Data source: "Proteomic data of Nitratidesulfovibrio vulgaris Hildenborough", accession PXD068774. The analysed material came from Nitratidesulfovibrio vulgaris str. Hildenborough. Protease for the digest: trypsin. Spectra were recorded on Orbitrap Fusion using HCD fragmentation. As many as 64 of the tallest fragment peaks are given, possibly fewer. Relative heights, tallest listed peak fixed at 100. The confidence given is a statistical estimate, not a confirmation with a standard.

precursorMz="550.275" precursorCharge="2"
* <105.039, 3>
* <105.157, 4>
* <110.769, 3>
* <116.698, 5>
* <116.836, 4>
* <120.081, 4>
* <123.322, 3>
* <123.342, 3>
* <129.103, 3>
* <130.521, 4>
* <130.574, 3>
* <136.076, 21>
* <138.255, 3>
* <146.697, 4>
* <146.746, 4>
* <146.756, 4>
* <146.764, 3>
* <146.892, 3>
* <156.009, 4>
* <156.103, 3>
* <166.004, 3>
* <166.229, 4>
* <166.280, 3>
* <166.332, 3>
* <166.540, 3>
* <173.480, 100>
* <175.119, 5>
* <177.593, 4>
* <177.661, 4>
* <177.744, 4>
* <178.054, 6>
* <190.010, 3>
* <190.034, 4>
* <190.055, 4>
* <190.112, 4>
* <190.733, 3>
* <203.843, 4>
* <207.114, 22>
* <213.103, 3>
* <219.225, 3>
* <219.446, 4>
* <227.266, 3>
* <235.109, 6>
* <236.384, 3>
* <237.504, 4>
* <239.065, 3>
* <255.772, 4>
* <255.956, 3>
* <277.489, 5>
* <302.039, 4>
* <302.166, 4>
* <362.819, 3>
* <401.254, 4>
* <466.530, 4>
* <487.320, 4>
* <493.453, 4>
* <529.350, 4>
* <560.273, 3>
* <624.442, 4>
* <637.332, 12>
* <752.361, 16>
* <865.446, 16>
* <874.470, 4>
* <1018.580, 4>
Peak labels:
| m/z | ion |
|---|---|
| 120.081 | immonium F |
| 136.076 | immonium Y |
| 175.119 | y1 |
| 207.114 | a2 |
| 235.109 | b2 |
| 637.332 | y5 |
| 752.361 | y6 |
| 865.446 | y7 |
Peptide call: AYLDFSIDR
Assignment confidence: 0.98
Formula: C50H74N12O16
Monoisotopic mass: 1098.5346 Da
Species: Nitratidesulfovibrio vulgaris
Precursor neutral mass: 1098.535 Da
Order taken from the database: A1-Y2, F5-D8